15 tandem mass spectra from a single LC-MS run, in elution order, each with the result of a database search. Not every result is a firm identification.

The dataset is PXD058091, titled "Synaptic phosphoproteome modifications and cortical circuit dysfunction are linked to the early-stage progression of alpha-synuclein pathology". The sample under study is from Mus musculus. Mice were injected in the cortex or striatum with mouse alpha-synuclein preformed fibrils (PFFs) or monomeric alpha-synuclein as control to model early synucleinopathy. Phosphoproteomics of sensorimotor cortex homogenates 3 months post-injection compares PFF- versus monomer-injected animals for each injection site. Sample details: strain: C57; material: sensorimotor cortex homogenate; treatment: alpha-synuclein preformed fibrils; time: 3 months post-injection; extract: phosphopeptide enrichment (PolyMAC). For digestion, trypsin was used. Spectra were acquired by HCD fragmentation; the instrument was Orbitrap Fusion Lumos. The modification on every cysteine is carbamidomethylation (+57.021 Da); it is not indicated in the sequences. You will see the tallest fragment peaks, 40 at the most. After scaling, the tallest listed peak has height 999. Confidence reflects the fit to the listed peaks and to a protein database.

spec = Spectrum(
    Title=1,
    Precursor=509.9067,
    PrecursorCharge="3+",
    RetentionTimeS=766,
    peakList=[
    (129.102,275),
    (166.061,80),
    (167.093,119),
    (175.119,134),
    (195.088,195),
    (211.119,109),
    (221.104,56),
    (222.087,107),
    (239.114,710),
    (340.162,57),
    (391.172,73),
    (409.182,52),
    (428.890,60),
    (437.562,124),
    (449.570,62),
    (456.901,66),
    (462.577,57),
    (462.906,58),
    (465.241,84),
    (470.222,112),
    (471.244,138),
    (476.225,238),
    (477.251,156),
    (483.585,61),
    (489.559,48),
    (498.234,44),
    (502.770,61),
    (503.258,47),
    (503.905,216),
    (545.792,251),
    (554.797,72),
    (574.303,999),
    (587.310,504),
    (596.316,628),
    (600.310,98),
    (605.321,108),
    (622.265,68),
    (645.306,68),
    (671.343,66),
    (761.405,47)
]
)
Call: THTS[Phospho]PPRAPSSPGR (98%)
Intensity explained: 45% | Species: Mus musculus | Measured neutral mass: 1526.698 Da
Assignments: [(175.12, "y1"), (503.26, "y5"), (600.31, "y6"), (671.34, "y7"), (645.31, "y12^2+"), (476.23, "y13^3+"), (239.11, "b2"), (340.16, "b3"), (502.77, "y10-NH3^2+"), (545.79, "y11-H3PO4^2+"), (596.32, "y12-H3PO4^2+"), (221.10, "b2-H2O"), (409.18, "b4-H3PO4"), (211.12, "a2"), (477.25, "precursor-H3PO4^3+"), (503.91, "precursor-H2O^3+")]

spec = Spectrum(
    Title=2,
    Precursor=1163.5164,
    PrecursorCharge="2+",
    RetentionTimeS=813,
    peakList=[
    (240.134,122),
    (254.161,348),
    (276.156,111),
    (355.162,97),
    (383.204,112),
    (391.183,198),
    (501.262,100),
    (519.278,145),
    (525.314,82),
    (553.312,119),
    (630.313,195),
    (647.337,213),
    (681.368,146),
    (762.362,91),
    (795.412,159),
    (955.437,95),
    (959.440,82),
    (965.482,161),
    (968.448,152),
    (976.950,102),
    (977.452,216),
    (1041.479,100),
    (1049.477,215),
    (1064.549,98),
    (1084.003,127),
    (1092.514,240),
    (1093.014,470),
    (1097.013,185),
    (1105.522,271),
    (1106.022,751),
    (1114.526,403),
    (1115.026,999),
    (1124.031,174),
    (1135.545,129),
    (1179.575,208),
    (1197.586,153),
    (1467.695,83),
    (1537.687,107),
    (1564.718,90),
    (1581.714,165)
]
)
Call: RPEAVQNTS[Phospho]VDASEDQKDEK (65%); alternatively RPEAVQNT[Phospho]SVDASEDQKDEK (30%)
Positional isomers that this scan does not fully resolve.
Measured neutral mass: 2325.018 Da
Assignments (first sequence): [(276.16, "y2"), (391.18, "y3"), (519.28, "y4"), (647.34, "y5"), (762.36, "y6"), (1049.48, "y9"), (254.16, "b2"), (383.20, "b3"), (553.31, "b5"), (681.37, "b6"), (795.41, "b7"), (501.26, "y4-H2O"), (630.31, "y5-NH3"), (965.48, "b9-H3PO4"), (1064.55, "b10-H3PO4"), (1179.58, "b11-H3PO4"), (1581.71, "b15-H3PO4"), (976.95, "b18-H3PO4^2+"), (1041.48, "b19-H3PO4^2+"), (525.31, "a5"), (1114.53, "precursor-H3PO4^2+"), (977.45, "b18-H3PO4^2+ isotope"), (1115.03, "precursor-H3PO4^2+ isotope")]

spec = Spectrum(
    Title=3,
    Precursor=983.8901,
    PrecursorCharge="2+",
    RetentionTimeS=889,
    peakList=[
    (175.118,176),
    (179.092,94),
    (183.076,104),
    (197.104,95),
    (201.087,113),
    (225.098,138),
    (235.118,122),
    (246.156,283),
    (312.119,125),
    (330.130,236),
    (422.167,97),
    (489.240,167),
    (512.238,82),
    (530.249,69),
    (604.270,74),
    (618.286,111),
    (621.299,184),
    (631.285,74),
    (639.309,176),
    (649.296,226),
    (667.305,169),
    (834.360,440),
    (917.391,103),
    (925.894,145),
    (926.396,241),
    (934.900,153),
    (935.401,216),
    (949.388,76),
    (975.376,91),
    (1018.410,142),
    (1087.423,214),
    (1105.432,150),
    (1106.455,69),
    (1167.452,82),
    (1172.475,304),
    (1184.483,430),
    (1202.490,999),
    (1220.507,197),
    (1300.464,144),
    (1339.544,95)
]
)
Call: EAELSHPSS[Phospho]DSEENEAR (85%); alternatively EAELSHPS[Phospho]SDSEENEAR (15%)
Positional isomers that this scan does not fully resolve.
Intensity explained: 68% | Species: Mus musculus | Measured neutral mass: 1965.766 Da
Assignments (first sequence): [(175.12, "y1"), (246.16, "y2"), (489.24, "y4"), (618.29, "y5"), (834.36, "y7"), (949.39, "y8"), (1300.46, "y11"), (201.09, "b2"), (330.13, "b3"), (530.25, "b5"), (667.31, "b6"), (1018.41, "y9-H3PO4"), (1105.43, "y10-H3PO4"), (1202.49, "y11-H3PO4"), (1339.54, "y12-H3PO4"), (183.08, "b2-H2O"), (312.12, "b3-H2O"), (512.24, "b5-H2O"), (649.30, "b6-H2O"), (639.31, "a6"), (934.90, "precursor-H3PO4^2+"), (975.38, "precursor-NH3^2+"), (197.10, "internal SH-CO"), (225.10, "internal SH"), (235.12, "internal HP"), (935.40, "precursor-H3PO4^2+ isotope")]

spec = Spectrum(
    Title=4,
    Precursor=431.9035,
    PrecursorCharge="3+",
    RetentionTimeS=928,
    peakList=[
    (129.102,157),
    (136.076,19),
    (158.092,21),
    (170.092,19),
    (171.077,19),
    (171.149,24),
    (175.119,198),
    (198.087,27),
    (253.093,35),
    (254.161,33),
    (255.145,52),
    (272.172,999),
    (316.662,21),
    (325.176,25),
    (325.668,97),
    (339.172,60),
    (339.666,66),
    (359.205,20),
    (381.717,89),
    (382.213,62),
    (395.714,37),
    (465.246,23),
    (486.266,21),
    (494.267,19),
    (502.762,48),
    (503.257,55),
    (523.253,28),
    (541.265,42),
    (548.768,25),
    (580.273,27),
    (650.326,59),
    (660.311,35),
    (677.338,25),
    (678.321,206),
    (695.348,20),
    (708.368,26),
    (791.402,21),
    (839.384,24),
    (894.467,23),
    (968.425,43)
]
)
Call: QSVKDHIVDPR (90%)
Intensity explained: 70% | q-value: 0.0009 | Species: Mus musculus | Measured neutral mass: 1292.689 Da
Assignments: [(175.12, "y1"), (272.17, "y2"), (486.27, "y4"), (695.35, "b6"), (158.09, "y1-NH3"), (254.16, "y2-H2O"), (255.15, "y2-NH3"), (198.09, "b2-H2O"), (541.27, "b5-NH3"), (677.34, "b6-H2O"), (678.32, "b6-NH3"), (339.17, "b6-H2O^2+"), (339.67, "b6-NH3^2+"), (791.40, "b7-NH3"), (395.71, "b7-H2O^2+"), (502.76, "b9-H2O^2+"), (503.26, "b9-NH3^2+"), (253.09, "internal DH"), (465.25, "internal DHIV")]

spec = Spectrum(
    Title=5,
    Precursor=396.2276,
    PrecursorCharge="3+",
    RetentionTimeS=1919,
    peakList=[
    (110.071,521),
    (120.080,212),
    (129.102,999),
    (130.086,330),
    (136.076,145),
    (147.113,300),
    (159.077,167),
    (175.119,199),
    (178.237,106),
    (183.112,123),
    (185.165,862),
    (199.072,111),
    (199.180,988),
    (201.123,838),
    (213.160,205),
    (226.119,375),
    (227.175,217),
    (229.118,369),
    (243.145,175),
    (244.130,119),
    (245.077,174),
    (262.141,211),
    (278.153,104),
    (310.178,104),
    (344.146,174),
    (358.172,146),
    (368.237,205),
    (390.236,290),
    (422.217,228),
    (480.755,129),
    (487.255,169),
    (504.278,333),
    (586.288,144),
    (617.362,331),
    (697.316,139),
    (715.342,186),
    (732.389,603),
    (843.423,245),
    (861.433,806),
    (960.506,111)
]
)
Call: LLVEDLNKDK (99%)
Intensity explained: 77% | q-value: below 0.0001 | Species: Mus musculus | Measured neutral mass: 1185.661 Da
Assignments: [(147.11, "y1"), (262.14, "y2"), (390.24, "y3"), (504.28, "y4"), (617.36, "y5"), (732.39, "y6"), (861.43, "y7"), (960.51, "y8"), (480.76, "y8^2+"), (227.18, "b2"), (129.10, "y1-H2O"), (130.09, "y1-NH3"), (244.13, "y2-H2O"), (487.26, "y4-NH3"), (843.42, "y7-H2O"), (422.22, "y7-H2O^2+"), (199.18, "a2"), (185.17, "internal LV-CO"), (201.12, "internal VE-CO"), (213.16, "internal LV"), (229.12, "internal VE"), (243.15, "internal NK"), (245.08, "internal ED"), (344.15, "internal VED"), (358.17, "internal NKD")]

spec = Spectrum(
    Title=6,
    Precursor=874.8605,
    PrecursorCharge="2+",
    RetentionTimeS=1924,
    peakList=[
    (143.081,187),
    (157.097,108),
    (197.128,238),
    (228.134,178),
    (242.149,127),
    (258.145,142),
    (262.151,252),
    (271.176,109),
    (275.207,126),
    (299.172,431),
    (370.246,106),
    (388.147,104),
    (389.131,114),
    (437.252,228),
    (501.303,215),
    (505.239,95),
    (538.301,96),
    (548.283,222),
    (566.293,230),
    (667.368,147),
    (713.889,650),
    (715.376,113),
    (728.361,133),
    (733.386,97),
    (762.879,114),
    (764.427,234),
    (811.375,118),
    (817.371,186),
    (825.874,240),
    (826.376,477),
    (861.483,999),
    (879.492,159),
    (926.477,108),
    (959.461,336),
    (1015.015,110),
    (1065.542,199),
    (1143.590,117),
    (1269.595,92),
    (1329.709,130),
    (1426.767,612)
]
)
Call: RLDVEDS[Phospho]SFDQDSR (40%); alternatively RLDVEDSS[Phospho]FDQDSR (20%); alternatively another sequence or form (40%)
Positional isomers that this scan does not fully resolve.
Measured neutral mass: 1747.706 Da
Assignments (first sequence): [(262.15, "y2"), (505.24, "y4"), (728.36, "b6"), (825.87, "precursor-H3PO4^2+")]

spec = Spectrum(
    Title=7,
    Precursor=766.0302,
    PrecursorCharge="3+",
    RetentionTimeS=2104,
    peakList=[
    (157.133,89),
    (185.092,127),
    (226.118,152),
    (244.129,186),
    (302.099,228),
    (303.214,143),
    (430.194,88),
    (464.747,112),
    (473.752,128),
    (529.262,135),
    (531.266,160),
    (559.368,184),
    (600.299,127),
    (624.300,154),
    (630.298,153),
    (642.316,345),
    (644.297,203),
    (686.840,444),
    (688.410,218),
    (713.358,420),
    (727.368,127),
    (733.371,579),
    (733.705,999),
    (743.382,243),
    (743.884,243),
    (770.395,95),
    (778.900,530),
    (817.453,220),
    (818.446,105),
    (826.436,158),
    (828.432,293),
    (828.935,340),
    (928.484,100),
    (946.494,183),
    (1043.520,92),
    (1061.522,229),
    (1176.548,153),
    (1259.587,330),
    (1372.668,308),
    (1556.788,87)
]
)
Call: MVGTVIMMKM[Oxidation]NEDGLTPEQR (25%); alternatively MVGTVIMM[Oxidation]KMNEDGLTPEQR (15%); alternatively MVGTVIM[Oxidation]MKMNEDGLTPEQR (15%); alternatively M[Oxidation]VGTVIMMKMNEDGLTPEQR (5%); alternatively another sequence or form (40%)
Positional isomers that this scan does not fully resolve.
Measured neutral mass: 2295.069 Da
Assignments (first sequence): [(644.30, "y11-H2O^2+")]

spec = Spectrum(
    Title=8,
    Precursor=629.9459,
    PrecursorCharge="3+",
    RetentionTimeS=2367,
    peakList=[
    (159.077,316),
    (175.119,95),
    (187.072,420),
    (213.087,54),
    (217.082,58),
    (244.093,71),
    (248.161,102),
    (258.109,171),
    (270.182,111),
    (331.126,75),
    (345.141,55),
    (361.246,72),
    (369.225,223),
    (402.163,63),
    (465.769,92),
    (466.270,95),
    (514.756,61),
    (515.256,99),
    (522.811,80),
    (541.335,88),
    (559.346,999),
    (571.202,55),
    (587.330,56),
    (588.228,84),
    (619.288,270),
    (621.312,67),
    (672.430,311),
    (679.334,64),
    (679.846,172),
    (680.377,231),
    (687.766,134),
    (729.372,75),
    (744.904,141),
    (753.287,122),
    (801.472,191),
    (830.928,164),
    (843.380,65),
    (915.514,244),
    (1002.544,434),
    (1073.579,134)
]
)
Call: GVIIMGEDDDSHPSEMR (90%)
Intensity explained: 12% | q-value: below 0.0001 | Species: Mus musculus | Measured neutral mass: 1886.816 Da
Assignments: [(175.12, "y1"), (619.29, "y5"), (843.38, "y7"), (687.77, "y12^2+"), (753.29, "y13^2+"), (270.18, "b3")]
Likely co-fragmented peptide: DAASNEIPTLTK, 2+, precursor 630.33. Ions: b2 187.07, y2 248.16, b3 258.11, b4 345.14, y3 361.25, y5 559.35, b6 588.23, y6 672.43, y7 801.47, y8 915.51, y9 1002.54, y10 1073.58

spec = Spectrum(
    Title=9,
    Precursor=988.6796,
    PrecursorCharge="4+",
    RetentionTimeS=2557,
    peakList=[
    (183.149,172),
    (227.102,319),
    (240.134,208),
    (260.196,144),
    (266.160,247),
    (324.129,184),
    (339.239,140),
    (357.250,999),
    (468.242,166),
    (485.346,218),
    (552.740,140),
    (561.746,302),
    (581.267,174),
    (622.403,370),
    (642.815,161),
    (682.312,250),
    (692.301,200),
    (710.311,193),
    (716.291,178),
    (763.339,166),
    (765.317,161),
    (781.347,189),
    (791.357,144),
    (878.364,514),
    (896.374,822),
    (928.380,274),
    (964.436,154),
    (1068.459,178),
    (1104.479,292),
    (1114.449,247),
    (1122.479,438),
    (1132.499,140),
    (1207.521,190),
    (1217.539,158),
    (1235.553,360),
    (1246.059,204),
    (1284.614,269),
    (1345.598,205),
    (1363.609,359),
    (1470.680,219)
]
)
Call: EKEDAHADPEIQPMKEDDGTFGEYS[Phospho]DAEDHKPLK (90%)
Intensity explained: 77% | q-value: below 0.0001 | Species: Mus musculus | Measured neutral mass: 3950.689 Da
Assignments: [(260.20, "y2"), (357.25, "y3"), (485.35, "y4"), (622.40, "y5"), (710.31, "b6"), (781.35, "b7"), (896.37, "b8"), (1122.48, "b10"), (1235.55, "b11"), (1363.61, "b12"), (682.31, "b12^2+"), (1068.46, "b19^2+"), (339.24, "y3-H2O"), (1284.61, "y11-H3PO4"), (642.82, "y11-H3PO4^2+"), (1470.68, "y13-H3PO4"), (1246.06, "y22-H3PO4^2+"), (240.13, "b2-H2O"), (692.30, "b6-H2O"), (763.34, "b7-H2O"), (878.36, "b8-H2O"), (1217.54, "b11-H2O"), (1345.60, "b12-H2O"), (227.10, "internal PE"), (266.16, "internal HK"), (324.13, "internal DAH"), (468.24, "internal PEIQ"), (716.29, "internal PMKEDD")]

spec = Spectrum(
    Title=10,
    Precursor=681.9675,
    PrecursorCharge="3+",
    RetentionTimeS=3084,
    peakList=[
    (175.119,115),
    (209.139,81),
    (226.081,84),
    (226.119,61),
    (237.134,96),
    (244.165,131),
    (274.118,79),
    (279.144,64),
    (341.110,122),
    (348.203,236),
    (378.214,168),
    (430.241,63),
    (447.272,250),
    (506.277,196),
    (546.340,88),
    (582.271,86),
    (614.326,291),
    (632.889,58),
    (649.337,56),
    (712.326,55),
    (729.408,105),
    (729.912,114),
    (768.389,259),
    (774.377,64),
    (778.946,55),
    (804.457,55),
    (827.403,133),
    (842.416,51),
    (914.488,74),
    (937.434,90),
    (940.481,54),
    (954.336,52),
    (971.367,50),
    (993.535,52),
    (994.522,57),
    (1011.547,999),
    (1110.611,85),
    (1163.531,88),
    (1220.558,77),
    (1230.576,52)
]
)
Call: INSVSSQFS[Phospho]DGPMPSPSAR (50%); alternatively INSVS[Phospho]SQFSDGPMPSPSAR (15%); alternatively INSVSS[Phospho]QFSDGPMPSPSAR (10%); alternatively INS[Phospho]VSSQFSDGPMPSPSAR (10%)
Positional isomers that this scan does not fully resolve.
Species: Mus musculus | Measured neutral mass: 2042.881 Da
Assignments (first sequence): [(175.12, "y1"), (430.24, "y4"), (614.33, "y6"), (842.42, "y8"), (1230.58, "y12-H3PO4")]

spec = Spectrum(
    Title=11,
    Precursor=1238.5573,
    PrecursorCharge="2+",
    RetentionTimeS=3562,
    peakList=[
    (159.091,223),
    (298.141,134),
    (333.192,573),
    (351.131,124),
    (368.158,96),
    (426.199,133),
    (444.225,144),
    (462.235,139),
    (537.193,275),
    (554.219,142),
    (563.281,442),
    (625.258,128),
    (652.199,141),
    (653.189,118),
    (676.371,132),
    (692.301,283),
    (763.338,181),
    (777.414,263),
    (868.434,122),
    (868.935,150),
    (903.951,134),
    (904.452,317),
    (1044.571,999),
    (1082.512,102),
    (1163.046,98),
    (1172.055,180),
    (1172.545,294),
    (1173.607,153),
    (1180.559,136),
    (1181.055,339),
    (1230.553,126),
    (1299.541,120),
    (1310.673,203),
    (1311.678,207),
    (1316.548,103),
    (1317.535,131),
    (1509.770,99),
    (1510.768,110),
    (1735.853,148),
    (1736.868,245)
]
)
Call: QS[Phospho]STADAPEAQHEPGITITEWK (40%); alternatively QSS[Phospho]TADAPEAQHEPGITITEWK (35%); alternatively QSST[Phospho]ADAPEAQHEPGITITEWK (25%)
Positional isomers that this scan does not fully resolve.
Species: Mus musculus | Measured neutral mass: 2475.100 Da
Assignments (first sequence): [(333.19, "y2"), (462.24, "y3"), (563.28, "y4"), (676.37, "y5"), (777.41, "y6"), (1044.57, "y9"), (1173.61, "y10"), (1310.67, "y11"), (1509.77, "y13"), (1735.85, "y15"), (868.43, "y15^2+"), (903.95, "y16^2+"), (444.23, "y3-H2O"), (1082.51, "y20-NH3^2+"), (652.20, "b6-H2O"), (298.14, "internal APE"), (426.20, "internal PEAQ"), (692.30, "internal PEAQHE"), (159.09, "W immonium"), (868.94, "y15^2+ isotope"), (1311.68, "y11 isotope"), (1510.77, "y13 isotope"), (1736.87, "y15 isotope")]

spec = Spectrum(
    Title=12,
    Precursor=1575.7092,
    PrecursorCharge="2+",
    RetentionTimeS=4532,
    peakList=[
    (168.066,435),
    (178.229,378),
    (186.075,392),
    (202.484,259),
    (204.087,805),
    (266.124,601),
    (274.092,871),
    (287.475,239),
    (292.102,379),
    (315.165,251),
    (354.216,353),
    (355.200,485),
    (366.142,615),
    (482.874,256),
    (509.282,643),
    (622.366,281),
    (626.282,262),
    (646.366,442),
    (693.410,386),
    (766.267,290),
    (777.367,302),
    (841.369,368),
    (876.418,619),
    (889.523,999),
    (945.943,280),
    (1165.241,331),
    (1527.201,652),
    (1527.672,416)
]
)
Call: LTESMTNVLEGDSMDQDVES[Phospho]PVAIHQPK (60%); alternatively another sequence or form (40%)
Measured neutral mass: 3149.404 Da
Assignments: [(509.28, "y4"), (622.37, "y5"), (693.41, "y6"), (889.52, "y8"), (876.42, "b8"), (354.22, "y3-H2O"), (355.20, "y3-NH3"), (315.17, "internal TNV"), (646.37, "internal PVAIHQ")]

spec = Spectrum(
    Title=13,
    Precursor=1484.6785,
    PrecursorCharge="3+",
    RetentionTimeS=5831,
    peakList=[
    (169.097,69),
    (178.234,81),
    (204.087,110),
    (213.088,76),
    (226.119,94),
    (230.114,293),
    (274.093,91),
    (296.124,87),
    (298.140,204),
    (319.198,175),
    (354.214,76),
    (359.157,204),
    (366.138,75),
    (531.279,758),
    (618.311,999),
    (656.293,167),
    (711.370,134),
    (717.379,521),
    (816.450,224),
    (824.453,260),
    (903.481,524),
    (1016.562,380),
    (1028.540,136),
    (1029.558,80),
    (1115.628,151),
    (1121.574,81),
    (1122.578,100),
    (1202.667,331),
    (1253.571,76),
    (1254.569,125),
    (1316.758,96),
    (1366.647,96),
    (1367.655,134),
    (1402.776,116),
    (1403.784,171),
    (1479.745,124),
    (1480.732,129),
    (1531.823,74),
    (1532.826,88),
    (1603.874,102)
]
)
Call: TQEPAEPQKDELLGFTDQS[Phospho]FS[Phospho]PEDAESLSVLSVVSPDTAK (55%); alternatively TQEPAEPQKDELLGFT[Phospho]DQSFS[Phospho]PEDAESLSVLSVVSPDTAK (30%); alternatively TQEPAEPQKDELLGFT[Phospho]DQS[Phospho]FSPEDAESLSVLSVVSPDTAK (5%)
Positional isomers that this scan does not fully resolve.
Species: Mus musculus | Measured neutral mass: 4451.014 Da
Assignments (first sequence): [(319.20, "y3"), (531.28, "y5"), (618.31, "y6"), (717.38, "y7"), (816.45, "y8"), (903.48, "y9"), (1016.56, "y10"), (1115.63, "y11"), (1202.67, "y12"), (1402.78, "y14"), (1531.82, "y15"), (230.11, "b2"), (359.16, "b3"), (656.29, "b6"), (1253.57, "b11"), (1366.65, "b12"), (1479.75, "b13"), (213.09, "b2-NH3"), (1254.57, "b22-H3PO4^2+"), (169.10, "internal PA"), (226.12, "internal PQ"), (298.14, "internal EPA"), (354.21, "internal PQK"), (711.37, "internal PQKDEL"), (1367.66, "b12 isotope"), (1403.78, "y14 isotope"), (1532.83, "y15 isotope")]

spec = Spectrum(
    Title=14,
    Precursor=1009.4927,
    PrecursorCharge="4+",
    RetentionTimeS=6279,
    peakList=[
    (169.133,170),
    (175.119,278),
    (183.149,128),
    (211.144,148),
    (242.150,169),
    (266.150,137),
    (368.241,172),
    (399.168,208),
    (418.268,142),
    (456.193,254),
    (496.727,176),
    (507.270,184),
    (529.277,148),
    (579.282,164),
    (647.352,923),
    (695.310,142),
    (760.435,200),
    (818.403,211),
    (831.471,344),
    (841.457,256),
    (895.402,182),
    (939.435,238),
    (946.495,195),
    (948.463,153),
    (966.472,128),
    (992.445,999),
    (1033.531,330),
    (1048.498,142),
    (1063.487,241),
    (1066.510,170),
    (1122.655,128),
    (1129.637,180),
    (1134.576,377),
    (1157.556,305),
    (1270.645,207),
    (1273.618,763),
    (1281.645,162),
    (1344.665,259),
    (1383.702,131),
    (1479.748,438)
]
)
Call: LQAPS[Phospho]PPPAPVGSDPWGGPVLGPWDPTFTSDALPFLDR (90%)
Intensity explained: 41% | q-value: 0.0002 | Species: Mus musculus | Measured neutral mass: 4033.942 Da
Assignments: [(175.12, "y1"), (647.35, "y5"), (760.44, "y6"), (831.47, "y7"), (946.50, "y8"), (1033.53, "y9"), (1134.58, "y10"), (1281.65, "y11"), (1479.75, "y13"), (242.15, "b2"), (939.44, "b9"), (841.46, "b9-H3PO4"), (266.15, "internal PPA"), (399.17, "internal DPW")]

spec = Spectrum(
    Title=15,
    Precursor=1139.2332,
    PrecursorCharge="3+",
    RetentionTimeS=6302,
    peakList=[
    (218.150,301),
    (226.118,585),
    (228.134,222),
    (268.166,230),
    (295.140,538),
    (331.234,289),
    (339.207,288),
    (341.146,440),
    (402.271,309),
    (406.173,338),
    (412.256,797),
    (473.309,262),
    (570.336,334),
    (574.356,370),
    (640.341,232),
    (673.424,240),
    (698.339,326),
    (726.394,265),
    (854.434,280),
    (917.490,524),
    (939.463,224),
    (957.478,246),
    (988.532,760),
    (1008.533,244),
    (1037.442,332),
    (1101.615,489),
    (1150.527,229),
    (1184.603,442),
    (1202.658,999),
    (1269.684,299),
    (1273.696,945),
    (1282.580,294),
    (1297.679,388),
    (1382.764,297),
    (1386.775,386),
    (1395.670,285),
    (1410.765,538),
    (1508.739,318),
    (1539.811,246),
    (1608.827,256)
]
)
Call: RLSNVSS[Phospho]SGSINLLES[Phospho]PQLATLAEDVTAALAK (40%); alternatively RLSNVSSS[Phospho]GSINLLES[Phospho]PQLATLAEDVTAALAK (30%); alternatively RLSNVS[Phospho]SSGSINLLES[Phospho]PQLATLAEDVTAALAK (20%); alternatively RLSNVSSSGS[Phospho]INLLES[Phospho]PQLATLAEDVTAALAK (5%)
Positional isomers that this scan does not fully resolve.
Species: Mus musculus | Measured neutral mass: 3414.678 Da
Assignments (first sequence): [(218.15, "y2"), (331.23, "y3"), (402.27, "y4"), (473.31, "y5"), (574.36, "y6"), (673.42, "y7"), (917.49, "y9"), (988.53, "y10"), (1101.62, "y11"), (1202.66, "y12"), (1273.70, "y13"), (1386.78, "y14"), (570.34, "b5"), (1282.58, "b12"), (1395.67, "b13"), (698.34, "b13^2+"), (1508.74, "b14"), (640.34, "b6-NH3"), (726.39, "b7-H3PO4"), (957.48, "b10-H3PO4"), (1037.44, "b10-H2O"), (1150.53, "b11-H2O"), (1184.60, "b12-H3PO4"), (1297.68, "b13-H3PO4"), (1410.77, "b14-H3PO4"), (1539.81, "b15-H3PO4"), (226.12, "internal PQ"), (228.13, "internal IN")]